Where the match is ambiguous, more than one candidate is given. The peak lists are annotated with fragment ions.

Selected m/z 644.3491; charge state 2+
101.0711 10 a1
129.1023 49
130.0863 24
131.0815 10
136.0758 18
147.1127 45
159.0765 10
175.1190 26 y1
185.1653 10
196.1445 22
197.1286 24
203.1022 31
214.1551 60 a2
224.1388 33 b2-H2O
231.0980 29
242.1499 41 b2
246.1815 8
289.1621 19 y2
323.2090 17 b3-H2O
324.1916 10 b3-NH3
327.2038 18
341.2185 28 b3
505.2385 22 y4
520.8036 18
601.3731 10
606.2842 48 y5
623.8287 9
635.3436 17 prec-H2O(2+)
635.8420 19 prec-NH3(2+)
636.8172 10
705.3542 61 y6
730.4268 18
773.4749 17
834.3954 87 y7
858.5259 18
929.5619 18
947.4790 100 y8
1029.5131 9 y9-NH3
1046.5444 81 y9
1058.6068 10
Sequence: QLVIEVTSENR [almost certain, 99%]
Monoisotopic mass: 1286.6830 Da
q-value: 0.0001
Residues whose order the peaks leave open: Q1-L2, S8-E9

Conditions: For digestion, trypsin was used. The instrument in this experiment was Q Exactive.